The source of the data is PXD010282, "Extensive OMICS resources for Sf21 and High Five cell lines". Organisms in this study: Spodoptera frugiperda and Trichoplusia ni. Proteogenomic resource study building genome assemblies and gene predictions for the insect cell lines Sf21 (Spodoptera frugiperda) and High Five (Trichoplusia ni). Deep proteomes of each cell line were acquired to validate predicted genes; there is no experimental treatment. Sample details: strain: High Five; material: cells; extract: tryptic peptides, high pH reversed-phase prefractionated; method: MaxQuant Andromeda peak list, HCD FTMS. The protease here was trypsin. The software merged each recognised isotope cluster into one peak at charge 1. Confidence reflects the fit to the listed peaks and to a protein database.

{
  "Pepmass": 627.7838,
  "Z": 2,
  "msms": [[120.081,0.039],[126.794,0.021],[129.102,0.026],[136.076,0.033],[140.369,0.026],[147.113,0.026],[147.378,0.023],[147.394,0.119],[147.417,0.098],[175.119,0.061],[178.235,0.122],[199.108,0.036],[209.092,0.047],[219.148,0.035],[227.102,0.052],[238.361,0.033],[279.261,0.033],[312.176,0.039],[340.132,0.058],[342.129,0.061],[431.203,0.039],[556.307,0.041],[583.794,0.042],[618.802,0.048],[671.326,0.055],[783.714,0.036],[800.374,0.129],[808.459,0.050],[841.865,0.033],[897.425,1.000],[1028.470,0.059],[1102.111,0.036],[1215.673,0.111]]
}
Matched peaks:
175.119 → y1
199.108 → a2
209.092 → b2-18
227.102 → b2
312.176 → y2
340.132 → b3-18
342.129 → internal-PED
556.307 → y4
671.326 → y5
800.374 → y6
897.425 → y7
1028.470 → y8
Best hit: EPMPEDMLHR
Confidence: high, 99%
Lower-ranked matches: none in contention
Modifications: none
Matched intensity: 61%
Cleavages seen: 7 of 9
Protein match: Mitochondrial intermediate peptidase (LOC113502054, A0A7E5WEV8)
Taxon: Trichoplusia ni
Residues whose order the peaks leave open: E1-P2, M7-L8